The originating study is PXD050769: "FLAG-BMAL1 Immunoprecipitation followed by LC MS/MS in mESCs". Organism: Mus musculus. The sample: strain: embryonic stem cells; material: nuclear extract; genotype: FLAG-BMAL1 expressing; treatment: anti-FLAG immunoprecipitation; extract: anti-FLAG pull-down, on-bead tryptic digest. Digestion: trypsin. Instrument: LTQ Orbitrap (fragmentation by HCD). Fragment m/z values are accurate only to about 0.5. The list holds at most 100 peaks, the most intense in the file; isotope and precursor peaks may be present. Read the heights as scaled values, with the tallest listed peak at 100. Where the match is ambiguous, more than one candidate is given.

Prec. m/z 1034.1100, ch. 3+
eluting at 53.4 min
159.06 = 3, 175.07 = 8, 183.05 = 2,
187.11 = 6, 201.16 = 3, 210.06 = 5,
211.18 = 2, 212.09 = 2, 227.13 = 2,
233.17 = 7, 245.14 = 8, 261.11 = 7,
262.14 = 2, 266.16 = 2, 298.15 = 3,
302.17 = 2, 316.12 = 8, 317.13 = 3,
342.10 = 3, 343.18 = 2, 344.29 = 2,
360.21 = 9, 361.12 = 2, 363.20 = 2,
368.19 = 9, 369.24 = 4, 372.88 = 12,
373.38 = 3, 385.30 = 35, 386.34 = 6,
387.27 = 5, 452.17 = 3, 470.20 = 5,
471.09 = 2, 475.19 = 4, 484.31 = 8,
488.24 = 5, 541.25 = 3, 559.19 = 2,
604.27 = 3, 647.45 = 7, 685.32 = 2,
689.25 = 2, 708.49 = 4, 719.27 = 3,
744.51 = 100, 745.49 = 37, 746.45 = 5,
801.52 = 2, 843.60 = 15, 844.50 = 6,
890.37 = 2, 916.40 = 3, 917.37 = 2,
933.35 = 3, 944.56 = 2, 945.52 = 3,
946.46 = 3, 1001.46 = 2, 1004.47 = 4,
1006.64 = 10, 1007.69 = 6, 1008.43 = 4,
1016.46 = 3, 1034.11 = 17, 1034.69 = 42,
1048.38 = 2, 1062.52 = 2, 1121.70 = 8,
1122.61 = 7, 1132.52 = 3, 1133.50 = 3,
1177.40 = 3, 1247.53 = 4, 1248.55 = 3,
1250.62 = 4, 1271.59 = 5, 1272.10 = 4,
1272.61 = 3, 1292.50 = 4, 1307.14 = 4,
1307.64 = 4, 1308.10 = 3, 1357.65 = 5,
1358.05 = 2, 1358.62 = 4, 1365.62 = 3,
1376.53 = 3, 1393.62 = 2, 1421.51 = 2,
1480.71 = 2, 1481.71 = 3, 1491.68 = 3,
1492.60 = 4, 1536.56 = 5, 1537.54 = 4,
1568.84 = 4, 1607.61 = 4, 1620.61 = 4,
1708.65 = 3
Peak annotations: y1 +R = 175.07, y3 +PL = 385.30, y4 +V = 484.31, y5 +Y = 647.45, y6 +P = 744.51, y6 2+ = 372.88, y7 +V = 843.60, y8 +Y = 1006.64, y9 +D = 1121.70, y10 +E = 1250.62, y11 +D = 1365.62, y12 +D = 1480.71, y22 2+ = 1271.59, y23 2+ +A = 1307.14, y24 2+ +T = 1357.65, b2 +AD = 187.11, b3 +E = 316.12, b5 +AT = 488.24, b6 +A = 559.19, b10 = 916.40, b12 +SE = 1132.52, b13 +D = 1247.53, b14 +E = 1376.53, b15 +D = 1491.68, b16 +E = 1620.61, y3-NH3 = 368.19, b3-H2O = 298.15, b5-H2O = 470.20, b6-H2O = 541.25, y3 isotope = 386.34, y6 isotope = 745.49, y7 isotope = 844.50, b10 isotope = 917.37, y8 isotope = 1007.69, y9 isotope = 1122.61, b13 isotope = 1248.55, y12 isotope = 1481.71
Peptide call: ADEATAGGSRSEDEDEDDEDYVPYVPLR
Confidence: 99%
Modifications: none
Chemical formula: C128H190N34O56
Explained intensity: 58%
Bond coverage: 21 of 27
Protein: Probable ATP-dependent RNA helicase DDX41 (Ddx41, Q91VN6)
Measured neutral mass: 3099.308 Da
Stretches of unproven order: A1-D2, G7-R10, S11-E12, P26-L27